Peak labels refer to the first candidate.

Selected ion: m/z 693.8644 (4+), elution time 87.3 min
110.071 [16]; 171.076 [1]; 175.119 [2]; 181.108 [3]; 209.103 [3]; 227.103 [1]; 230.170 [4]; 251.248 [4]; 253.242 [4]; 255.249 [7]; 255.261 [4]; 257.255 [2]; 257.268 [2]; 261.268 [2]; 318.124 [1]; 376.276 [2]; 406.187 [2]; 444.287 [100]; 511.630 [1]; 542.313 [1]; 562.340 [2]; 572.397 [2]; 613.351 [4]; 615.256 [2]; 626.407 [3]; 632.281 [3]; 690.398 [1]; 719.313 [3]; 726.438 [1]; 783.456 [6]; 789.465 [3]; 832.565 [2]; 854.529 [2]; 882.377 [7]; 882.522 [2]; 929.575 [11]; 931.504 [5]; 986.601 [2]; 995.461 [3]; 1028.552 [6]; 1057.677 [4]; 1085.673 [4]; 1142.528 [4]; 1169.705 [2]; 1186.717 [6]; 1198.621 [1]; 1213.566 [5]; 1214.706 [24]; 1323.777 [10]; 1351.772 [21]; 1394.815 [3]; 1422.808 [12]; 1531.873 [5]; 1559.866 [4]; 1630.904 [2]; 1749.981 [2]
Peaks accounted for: 1214.706 [b7], 1351.772 [b8], 110.071 [immonium H], 1422.808 [b9], 929.575 [b4], 1323.777 [a8], 882.377 [y7], 1186.717 [a7], 1531.873 [a10], 1213.566 [y10], 1142.528 [y9], 1057.677 [a6], 230.170 [intact tag], 1085.673 [b6], 1559.866 [b10], 719.313 [y6], 1394.815 [a9], 995.461 [y8], 632.281 [y5], 406.187 [y3], 615.256 [y5-NH3], 1630.904 [b11], 986.601 [b5], 175.119 [y1], 318.124 [y2-NH3]
Potential peptides:
1. (+229.16)-LNK(+229.16)N(+0.98)GVEHAHAFIYSPEAC(+57.02)R, good
2. (+229.16)-LN(+0.98)K(+229.16)NGVEHAHAFIYSPEAC(+57.02)R, speculative
Mods: a TMT 6/10/11-plex tag on the N-terminus, a TMT 6/10/11-plex tag on K3, deamidation on N4 and carbamidomethylation on C19 | Elemental formula: C117[13C]8H192N32[15N]2O35S | Error: +2.4 ppm | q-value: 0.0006 | Neutral mass: 2771.428 Da

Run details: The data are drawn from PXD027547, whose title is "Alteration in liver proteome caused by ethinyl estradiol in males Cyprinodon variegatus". Sampled organism(s): Cyprinodon variegatus. The sample: run type: fraction series; material: liver; sex: male; TMT mix: 5 ethinyl estradiol 100 ng/L pools and 5 solvent control (DMSO) pools; time: 7 days exposure. The peptides result from digestion with trypsin. MS/MS acquired on LTQ Orbitrap Elite.